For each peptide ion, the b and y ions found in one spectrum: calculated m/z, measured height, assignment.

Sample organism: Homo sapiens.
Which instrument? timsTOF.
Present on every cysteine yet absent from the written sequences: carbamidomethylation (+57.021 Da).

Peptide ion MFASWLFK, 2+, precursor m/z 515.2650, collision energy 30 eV
294.181, 79% (y2); 593.345, 44% (y4); 680.377, 57% (y5); 751.414, 100% (y6); 898.482, 39% (y7)

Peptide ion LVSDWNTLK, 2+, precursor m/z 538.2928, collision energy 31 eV
213.160, 3% (b2); 361.245, 9% (y3); 475.287, 10% (y4); 601.298, 6% (b5); 661.367, 22% (y5)
776.394, 7% (y6); 816.389, 6% (b7); 863.426, 100% (y7); 962.494, 9% (y8)

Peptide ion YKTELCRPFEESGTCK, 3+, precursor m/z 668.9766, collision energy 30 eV
292.166, 68% (b2); 685.795, 73% (y11^2); 742.337, 27% (y12^2); 849.893, 44% (b14^2); 857.382, 100% (y14^2)
921.430, 58% (y15^2)

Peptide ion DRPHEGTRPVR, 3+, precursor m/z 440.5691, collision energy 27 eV
272.135, 8% (b2); 274.187, 10% (y2); 318.148, 19% (b5^2); 343.209, 48% (y6^2); 346.659, 20% (b6^2)
369.188, 13% (b3); 371.240, 29% (y3); 407.730, 13% (y7^2); 475.234, 19% (b8^2); 476.260, 20% (y8^2)
506.247, 13% (b4); 523.760, 29% (b9^2); 524.786, 100% (y9^2); 527.341, 14% (y4); 573.294, 35% (b10^2)
635.290, 26% (b5); 685.410, 13% (y6); 692.311, 10% (b6); 814.453, 13% (y7); 951.512, 14% (y8)

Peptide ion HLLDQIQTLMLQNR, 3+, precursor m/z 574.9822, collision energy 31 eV
364.234, 23% (b3); 387.718, 26% (y6^2); 417.220, 22% (y3); 479.261, 24% (b4); 502.271, 30% (y8^2)
530.305, 70% (y4); 531.801, 30% (b9^2); 607.320, 100% (b5); 661.345, 58% (y5); 720.404, 16% (b6)
774.429, 33% (y6); 793.440, 14% (y13^2); 848.462, 14% (b7); 875.477, 48% (y7); 949.510, 20% (b8)
1003.535, 10% (y8); 1062.594, 10% (b9)

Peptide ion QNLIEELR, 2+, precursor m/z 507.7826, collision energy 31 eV
288.203, 54% (y2); 356.193, 27% (b3); 417.246, 48% (y3); 546.288, 68% (y4); 659.372, 100% (y5)
727.362, 21% (b6); 772.456, 43% (y6); 886.499, 31% (y7)

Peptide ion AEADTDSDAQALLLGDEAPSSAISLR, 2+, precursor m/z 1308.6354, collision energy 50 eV
375.235, 39% (y3); 603.226, 48% (b6); 646.388, 46% (y6); 690.258, 100% (b7); 1004.380, 17% (b10)
1188.501, 36% (b12); 1202.601, 31% (y12); 1301.586, 38% (b13); 1315.685, 55% (y13); 1414.670, 27% (b14)

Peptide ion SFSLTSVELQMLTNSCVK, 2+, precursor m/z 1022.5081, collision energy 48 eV
493.244, 57% (y4); 536.271, 37% (b5); 607.287, 89% (y5); 623.304, 100% (b6); 708.334, 73% (y6)
722.372, 80% (b7); 821.419, 82% (y7); 952.459, 67% (y8); 1080.518, 71% (y9); 1223.598, 54% (b11)
1421.713, 50% (y12); 1508.745, 34% (y13)

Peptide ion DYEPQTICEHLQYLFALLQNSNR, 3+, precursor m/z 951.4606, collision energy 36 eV
279.098, 83% (b2); 289.162, 63% (y2); 408.140, 100% (b3); 618.295, 88% (y5); 669.862, 78% (y11^2)
731.379, 68% (y6); 757.833, 40% (b12^2); 844.464, 40% (y7); 847.383, 37% (b7); 895.906, 56% (b14^2)
915.501, 60% (y8); 969.441, 85% (b15^2); 1003.499, 50% (y16^2); 1061.501, 50% (b17^2); 1062.569, 19% (y9)
1110.565, 56% (y18^2); 1118.043, 72% (b18^2); 1136.456, 66% (b9); 1174.594, 65% (y19^2); 1223.121, 97% (y20^2)

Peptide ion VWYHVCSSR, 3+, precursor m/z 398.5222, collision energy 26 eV
286.155, 38% (b2); 349.183, 23% (y3); 373.174, 80% (y6^2); 449.218, 52% (b3); 454.706, 57% (y7^2)
509.214, 100% (y4); 510.224, 11% (b8^2); 547.745, 76% (y8^2); 608.282, 86% (y5); 685.346, 22% (b5)
745.341, 23% (y6); 908.404, 34% (y7)

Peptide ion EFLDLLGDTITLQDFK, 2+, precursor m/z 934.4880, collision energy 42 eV
277.118, 22% (b2); 294.181, 28% (y2); 409.208, 26% (y3); 505.229, 28% (b4); 537.267, 42% (y4)
618.313, 66% (b5); 650.351, 36% (y5); 731.397, 19% (b6); 751.398, 36% (y6); 788.419, 38% (b7)
864.483, 14% (y7); 903.446, 29% (b8); 965.530, 37% (y8); 1004.494, 40% (b9); 1080.557, 20% (y9)
1117.578, 14% (b10); 1137.579, 100% (y10); 1250.663, 87% (y11); 1331.709, 16% (b12); 1363.747, 22% (y12)
1478.774, 20% (y13)

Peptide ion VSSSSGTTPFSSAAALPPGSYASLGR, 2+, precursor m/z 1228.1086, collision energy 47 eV
666.357, 57% (y6); 707.321, 74% (b8); 753.389, 90% (y7); 1004.516, 100% (y10); 1117.600, 45% (y11)
1188.637, 54% (y12); 1196.543, 49% (b13); 1267.580, 33% (b14); 1451.701, 66% (b16)

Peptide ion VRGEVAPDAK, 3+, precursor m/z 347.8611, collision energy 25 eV
218.150, 14% (y2); 256.177, 7% (b2); 313.198, 21% (b3); 333.177, 13% (y3); 430.230, 41% (y4)
442.241, 100% (b4); 448.235, 5% (b9^2); 501.267, 11% (y5); 541.309, 74% (b5); 612.346, 14% (b6)

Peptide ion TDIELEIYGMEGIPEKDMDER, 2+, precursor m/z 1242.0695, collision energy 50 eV
793.351, 66% (y6); 814.419, 47% (b7); 977.483, 100% (b8); 1019.446, 24% (y8); 1034.504, 86% (b9)
1165.545, 36% (b10); 1189.552, 87% (y10); 1318.594, 44% (y11); 1669.720, 35% (y14)